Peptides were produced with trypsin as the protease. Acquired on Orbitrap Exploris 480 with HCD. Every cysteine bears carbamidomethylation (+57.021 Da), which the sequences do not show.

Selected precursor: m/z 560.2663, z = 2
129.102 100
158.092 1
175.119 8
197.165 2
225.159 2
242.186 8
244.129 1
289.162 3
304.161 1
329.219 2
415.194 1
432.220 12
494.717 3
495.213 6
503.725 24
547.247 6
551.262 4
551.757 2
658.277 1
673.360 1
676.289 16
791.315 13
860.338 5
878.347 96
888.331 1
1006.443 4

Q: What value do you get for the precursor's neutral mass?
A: Subtract 1.00728 from the m/z and multiply the result by 2: 1118.518 Da.

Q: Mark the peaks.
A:
y1-NH3 158.092
y1 175.119
b2-NH3 225.159
b2 242.186
y2 304.161
b3 329.219
y3-NH3 415.194
y3 432.220
y8-H2O(2+) 494.717
y8-NH3(2+) 495.213
y8(2+) 503.725
y4 547.247
precursor-H2O(2+) 551.262
precursor-NH3(2+) 551.757
y5-H2O 658.277
y5 676.289
y6 791.315
y7-H2O 860.338
y7 878.347
y8 1006.443

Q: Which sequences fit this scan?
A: LKSDEDQER
How sure: 99%
Alternative assignments: none in contention

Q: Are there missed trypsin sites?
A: 1 found, after K2.

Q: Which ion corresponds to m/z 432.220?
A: m/z 432.220 = y3; the last 3 residues (QER), charge 1+.

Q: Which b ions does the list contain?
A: b2 and b3.